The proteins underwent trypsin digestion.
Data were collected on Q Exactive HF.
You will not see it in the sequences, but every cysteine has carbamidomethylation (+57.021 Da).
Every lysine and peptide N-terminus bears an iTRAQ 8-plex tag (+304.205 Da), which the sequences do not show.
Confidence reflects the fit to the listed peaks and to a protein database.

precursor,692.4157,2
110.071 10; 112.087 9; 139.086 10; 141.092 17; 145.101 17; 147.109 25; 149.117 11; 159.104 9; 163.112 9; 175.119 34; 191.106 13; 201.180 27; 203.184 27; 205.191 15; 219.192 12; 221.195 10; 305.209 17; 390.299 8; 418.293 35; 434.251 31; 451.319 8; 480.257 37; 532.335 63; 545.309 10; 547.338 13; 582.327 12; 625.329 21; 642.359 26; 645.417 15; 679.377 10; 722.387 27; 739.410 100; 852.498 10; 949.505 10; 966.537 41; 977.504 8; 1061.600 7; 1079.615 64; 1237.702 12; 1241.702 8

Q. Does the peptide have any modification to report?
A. No modification to report.

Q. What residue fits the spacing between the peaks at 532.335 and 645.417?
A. The residue matching the gap of 113.082 is leucine or isoleucine (L/I), residue mass 113.084.

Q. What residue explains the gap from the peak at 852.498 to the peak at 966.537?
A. Observed difference: 114.039. Matching residue: asparagine (N). Residue mass: 114.043.

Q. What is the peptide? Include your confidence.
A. INIPPPSVSR (secure)

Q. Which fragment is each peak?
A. imm(R-NH3) = 112.087, y(1) = 175.119, a(1) = 390.299, b(1) = 418.293, b(2) = 532.335, y(5) = 545.309, y(6)-NH3 = 625.329, y(6) = 642.359, b(3) = 645.417, y(7)-NH3 = 722.387, y(7) = 739.410, y(8) = 852.498, y(9)-NH3 = 949.505, y(9) = 966.537

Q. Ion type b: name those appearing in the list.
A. b1, b2 and b3.